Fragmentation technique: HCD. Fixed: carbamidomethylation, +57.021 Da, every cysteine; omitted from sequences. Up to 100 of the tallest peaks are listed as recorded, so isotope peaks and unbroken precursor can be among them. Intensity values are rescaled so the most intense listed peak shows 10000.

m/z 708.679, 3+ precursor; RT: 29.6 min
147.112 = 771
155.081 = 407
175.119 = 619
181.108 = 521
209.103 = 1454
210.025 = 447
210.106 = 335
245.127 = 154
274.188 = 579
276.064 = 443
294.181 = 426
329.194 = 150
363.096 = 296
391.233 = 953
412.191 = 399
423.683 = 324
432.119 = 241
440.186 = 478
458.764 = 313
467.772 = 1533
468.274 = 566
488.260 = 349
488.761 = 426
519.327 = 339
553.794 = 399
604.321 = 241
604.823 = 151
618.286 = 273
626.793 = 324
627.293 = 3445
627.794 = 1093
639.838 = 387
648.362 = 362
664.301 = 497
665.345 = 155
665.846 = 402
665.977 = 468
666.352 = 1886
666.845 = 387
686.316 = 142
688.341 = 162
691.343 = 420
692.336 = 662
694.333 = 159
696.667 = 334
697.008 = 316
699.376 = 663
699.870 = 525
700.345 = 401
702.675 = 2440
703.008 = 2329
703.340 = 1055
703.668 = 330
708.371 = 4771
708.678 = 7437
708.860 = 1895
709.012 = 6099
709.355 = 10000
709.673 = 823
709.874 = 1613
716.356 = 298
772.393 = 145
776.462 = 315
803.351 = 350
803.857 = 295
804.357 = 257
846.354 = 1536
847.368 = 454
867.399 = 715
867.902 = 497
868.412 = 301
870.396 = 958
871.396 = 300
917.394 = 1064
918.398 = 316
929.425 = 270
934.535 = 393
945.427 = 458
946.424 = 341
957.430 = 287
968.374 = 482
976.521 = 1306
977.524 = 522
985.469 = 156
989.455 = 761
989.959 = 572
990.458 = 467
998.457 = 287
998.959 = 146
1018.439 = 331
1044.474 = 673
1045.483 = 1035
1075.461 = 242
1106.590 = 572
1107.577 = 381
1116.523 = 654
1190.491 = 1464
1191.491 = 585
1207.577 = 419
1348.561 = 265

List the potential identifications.
VSDREGSDATGDGTKEKPFK
Estimated probability: 99%

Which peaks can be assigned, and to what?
[(147.112, "y1"), (294.181, "y2"), (391.233, "y3"), (423.683, "b8 2+"), (458.764, "y8-H2O 2+"), (467.772, "y8 2+"), (468.274, "y8 2+ M+1"), (519.327, "y4"), (553.794, "y10 2+"), (604.321, "y11 2+"), (604.823, "y11 2+ M+1"), (639.838, "y12 2+"), (648.362, "y5"), (688.341, "y13-H2O 2+"), (702.675, "p-H2O 3+"), (703.008, "p-H2O 3+ M+1"), (703.340, "p-H2O 3+ M+2"), (703.668, "p-H2O 3+ M+3"), (708.678, "p 3+"), (709.012, "p 3+ M+1"), (776.462, "y6"), (803.351, "b16 2+"), (803.857, "b16 2+ M+1"), (804.357, "b16 2+ M+2"), (846.354, "b8"), (867.399, "b17 2+"), (867.902, "b17 2+ M+1"), (917.394, "b9"), (918.398, "b9 M+1"), (934.535, "y8"), (989.455, "b19 2+"), (989.959, "b19 2+ M+1"), (990.458, "b19 2+ M+2"), (1018.439, "b10"), (1075.461, "b11"), (1106.590, "y10"), (1190.491, "b12"), (1191.491, "b12 M+1"), (1348.561, "b14")]

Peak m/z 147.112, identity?
At m/z 147.112 the ion is y1, which denotes the last residue (K), charge 1+.

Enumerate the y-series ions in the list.
y1, y2, y3, y4, y5, y6, y8, y10, y11 and y12.